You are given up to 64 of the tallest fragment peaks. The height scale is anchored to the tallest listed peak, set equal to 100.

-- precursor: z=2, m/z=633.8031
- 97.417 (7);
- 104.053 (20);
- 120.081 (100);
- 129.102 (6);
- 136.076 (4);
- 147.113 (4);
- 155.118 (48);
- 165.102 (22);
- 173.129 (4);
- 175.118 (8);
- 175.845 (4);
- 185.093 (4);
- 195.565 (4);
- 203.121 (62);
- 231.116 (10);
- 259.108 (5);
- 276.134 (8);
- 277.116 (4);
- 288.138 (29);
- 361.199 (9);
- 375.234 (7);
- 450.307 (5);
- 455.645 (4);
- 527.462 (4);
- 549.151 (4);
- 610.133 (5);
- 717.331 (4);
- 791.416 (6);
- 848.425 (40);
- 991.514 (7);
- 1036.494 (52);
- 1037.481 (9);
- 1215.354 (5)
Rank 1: VMGMGGMLDLSR
Estimated probability: 0.99
Other candidates: none
Chemical formula: C51H91N15O16S3; Calculated monoisotopic mass: 1265.5930 Da; Error: -1.1 ppm; Backbone bonds with an ion: 6 of 11; Organism: Nitrososphaera viennensis; Precursor neutral mass: 1265.592 Da; Residues whose order the peaks leave open: V1-M2, G6-D9, L10-S11
Peak labels:
175.118 y1
375.234 y3
791.416 y7
848.425 y8
1036.494 y10
231.116 b2
288.138 b3
203.121 a2
104.053 imm(M)

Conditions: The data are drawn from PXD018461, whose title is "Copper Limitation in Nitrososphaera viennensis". In terms of species, the sample is from Nitrososphaera viennensis EN76. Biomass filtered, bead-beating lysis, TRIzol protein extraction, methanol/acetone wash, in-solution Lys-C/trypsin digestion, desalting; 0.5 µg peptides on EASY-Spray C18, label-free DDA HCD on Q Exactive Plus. Sample details: strain: EN76; material: cells; treatment: copper limitation (TETA chelator); time: 13 days; extract: TRIzol protein extract. Digestion was done with trypsin. Tandem mass spectra were obtained on Q Exactive Plus. Charge deconvolution was applied to those fragments whose charge was readable.